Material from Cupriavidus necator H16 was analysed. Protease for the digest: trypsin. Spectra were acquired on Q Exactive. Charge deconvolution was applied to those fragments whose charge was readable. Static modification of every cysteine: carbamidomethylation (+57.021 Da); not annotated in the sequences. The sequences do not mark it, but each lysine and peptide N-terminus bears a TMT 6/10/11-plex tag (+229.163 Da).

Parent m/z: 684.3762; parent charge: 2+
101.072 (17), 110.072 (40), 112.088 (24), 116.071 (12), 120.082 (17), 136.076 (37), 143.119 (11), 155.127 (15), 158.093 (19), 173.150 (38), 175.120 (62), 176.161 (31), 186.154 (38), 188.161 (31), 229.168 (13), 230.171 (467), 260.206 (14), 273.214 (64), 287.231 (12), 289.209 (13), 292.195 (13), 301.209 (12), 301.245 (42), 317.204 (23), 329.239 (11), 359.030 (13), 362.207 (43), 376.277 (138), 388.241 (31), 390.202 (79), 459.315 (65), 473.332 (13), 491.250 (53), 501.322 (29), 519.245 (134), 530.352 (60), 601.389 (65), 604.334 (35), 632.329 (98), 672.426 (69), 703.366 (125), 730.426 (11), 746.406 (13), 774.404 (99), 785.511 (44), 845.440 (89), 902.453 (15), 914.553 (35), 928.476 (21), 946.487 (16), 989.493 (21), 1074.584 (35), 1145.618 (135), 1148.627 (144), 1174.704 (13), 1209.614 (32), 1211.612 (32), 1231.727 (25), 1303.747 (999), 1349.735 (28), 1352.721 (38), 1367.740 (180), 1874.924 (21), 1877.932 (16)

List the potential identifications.
1) CELAAAM(ox)K (prob. 99%)

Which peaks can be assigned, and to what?
230.171 is tag ion, 362.207 is a1, 376.277 is y1, 390.202 is b1, 459.315 is y2-CH4SO, 491.250 is a2, 519.245 is b2, 530.352 is y3-CH4SO, 601.389 is y4-CH4SO, 604.334 is a3, 632.329 is b3, 672.426 is y5-CH4SO, 703.366 is b4, 746.406 is a5, 774.404 is b5, 785.511 is y6-CH4SO, 845.440 is b6, 914.553 is y7-CH4SO, 928.476 is b7-CH4SO, 1367.740 is precursor